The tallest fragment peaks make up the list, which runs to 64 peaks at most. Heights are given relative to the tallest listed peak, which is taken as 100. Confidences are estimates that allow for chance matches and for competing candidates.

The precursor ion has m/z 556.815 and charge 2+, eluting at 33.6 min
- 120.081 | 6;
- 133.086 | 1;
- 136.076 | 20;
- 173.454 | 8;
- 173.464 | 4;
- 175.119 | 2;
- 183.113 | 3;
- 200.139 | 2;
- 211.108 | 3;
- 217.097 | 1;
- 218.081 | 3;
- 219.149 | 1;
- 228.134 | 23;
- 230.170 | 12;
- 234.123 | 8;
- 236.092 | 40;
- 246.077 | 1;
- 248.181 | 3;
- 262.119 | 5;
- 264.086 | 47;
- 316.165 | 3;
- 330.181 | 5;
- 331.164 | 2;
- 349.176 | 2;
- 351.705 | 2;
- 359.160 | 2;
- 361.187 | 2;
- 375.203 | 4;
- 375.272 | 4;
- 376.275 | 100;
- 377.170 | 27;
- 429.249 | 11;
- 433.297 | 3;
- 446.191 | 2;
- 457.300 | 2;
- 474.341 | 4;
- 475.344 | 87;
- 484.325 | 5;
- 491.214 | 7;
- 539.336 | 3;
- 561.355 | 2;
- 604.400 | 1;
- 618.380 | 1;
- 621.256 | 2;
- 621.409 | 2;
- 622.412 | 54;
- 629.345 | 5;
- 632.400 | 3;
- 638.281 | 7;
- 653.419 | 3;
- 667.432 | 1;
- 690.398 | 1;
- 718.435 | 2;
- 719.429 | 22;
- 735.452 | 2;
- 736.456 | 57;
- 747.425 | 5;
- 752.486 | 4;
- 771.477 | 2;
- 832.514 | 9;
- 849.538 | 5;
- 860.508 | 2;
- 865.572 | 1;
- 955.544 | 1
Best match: [Acetyl]-DVFSFVK[TMT6plex]
P(correct): 80%
Other possibilities: none of these (confidence 20%)
Fragment annotation: y1 at 376.275; y2 at 475.344; y3 at 622.412; b4 at 491.214; b5 at 638.281; y3-18 at 604.400; imm(F) at 120.081; whole tag at 230.170

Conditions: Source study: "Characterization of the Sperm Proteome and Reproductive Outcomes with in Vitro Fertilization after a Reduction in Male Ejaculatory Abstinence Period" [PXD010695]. Sampled organism(s): Homo sapiens. Recorded for this sample: material: sperm from semen; clinical group: normal. Proteins were proteolysed with trypsin. Recorded with HCD fragmentation (instrument: Orbitrap Fusion).